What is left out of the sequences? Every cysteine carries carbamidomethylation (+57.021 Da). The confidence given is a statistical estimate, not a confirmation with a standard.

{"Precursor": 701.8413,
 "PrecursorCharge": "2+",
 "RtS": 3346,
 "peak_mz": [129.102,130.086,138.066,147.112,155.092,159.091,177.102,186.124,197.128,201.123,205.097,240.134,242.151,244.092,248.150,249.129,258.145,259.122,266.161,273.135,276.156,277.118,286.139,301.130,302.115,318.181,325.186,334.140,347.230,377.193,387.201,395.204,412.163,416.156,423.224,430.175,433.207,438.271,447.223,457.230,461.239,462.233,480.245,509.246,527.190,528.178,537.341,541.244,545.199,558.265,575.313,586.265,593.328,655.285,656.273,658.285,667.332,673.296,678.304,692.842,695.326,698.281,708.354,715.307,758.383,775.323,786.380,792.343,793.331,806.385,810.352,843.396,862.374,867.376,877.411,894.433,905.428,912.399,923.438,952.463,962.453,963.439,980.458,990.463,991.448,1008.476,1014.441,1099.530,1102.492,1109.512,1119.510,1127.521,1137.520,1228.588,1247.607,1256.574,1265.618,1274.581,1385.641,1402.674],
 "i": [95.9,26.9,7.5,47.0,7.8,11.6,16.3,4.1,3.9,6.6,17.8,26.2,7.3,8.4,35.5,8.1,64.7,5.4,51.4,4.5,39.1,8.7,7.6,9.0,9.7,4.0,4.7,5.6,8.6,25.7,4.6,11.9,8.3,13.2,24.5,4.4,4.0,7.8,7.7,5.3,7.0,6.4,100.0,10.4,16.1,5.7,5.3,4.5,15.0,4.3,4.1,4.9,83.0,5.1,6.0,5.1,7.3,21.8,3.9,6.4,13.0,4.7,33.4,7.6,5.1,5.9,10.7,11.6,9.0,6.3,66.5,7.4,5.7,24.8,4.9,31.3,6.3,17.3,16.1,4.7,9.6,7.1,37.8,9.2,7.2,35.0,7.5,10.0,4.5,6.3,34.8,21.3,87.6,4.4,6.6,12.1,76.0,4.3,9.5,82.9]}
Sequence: HKENWDIGFEK, 99%
Modified residues: none | Elemental formula: C64H91N17O19 | Precursor error: +0.2 ppm | Intensity explained: 82% | Observed mass: 1401.668 Da
Peak identities:
m/z 147.112: y1
m/z 276.156: y2
m/z 423.224: y3
m/z 480.245: y4
m/z 593.328: y5
m/z 708.354: y6
m/z 894.433: y7
m/z 1008.476: y8
m/z 1137.520: y9
m/z 1265.618: y10
m/z 266.161: b2
m/z 395.204: b3
m/z 509.246: b4
m/z 695.326: b5
m/z 810.352: b6
m/z 923.438: b7
m/z 980.458: b8
m/z 1127.521: b9
m/z 1256.574: b10
m/z 129.102: y1-H2O
m/z 130.086: y1-NH3
m/z 258.145: y2-H2O
m/z 462.233: y4-H2O
m/z 575.313: y5-H2O
m/z 877.411: y7-NH3
m/z 990.463: y8-H2O
m/z 991.448: y8-NH3
m/z 1119.510: y9-H2O
m/z 1247.607: y10-H2O
m/z 248.150: b2-H2O
m/z 377.193: b3-H2O
m/z 678.304: b5-NH3
m/z 792.343: b6-H2O
m/z 793.331: b6-NH3
m/z 905.428: b7-H2O
m/z 962.453: b8-H2O
m/z 963.439: b8-NH3
m/z 1109.512: b9-H2O
m/z 667.332: a5
m/z 952.463: a8
m/z 1099.530: a9
m/z 692.842: precursor-H2O++
m/z 1402.674: precursor
m/z 177.102: internal GF-CO
m/z 205.097: internal GF
m/z 244.092: internal EN
m/z 273.135: internal NW-CO
m/z 277.118: internal FE
m/z 286.139: internal DIG
m/z 301.130: internal NW
m/z 302.115: internal WD
m/z 318.181: internal IGF
m/z 334.140: internal GFE
m/z 412.163: internal ENW-H2O
m/z 416.156: internal NWD
m/z 430.175: internal ENW
m/z 433.207: internal DIGF
m/z 447.223: internal IGFE
m/z 545.199: internal ENWD
m/z 558.265: internal KENW
m/z 159.091: imm(W)

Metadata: The digestion used trypsin. The measurements were made on Orbitrap Fusion Lumos.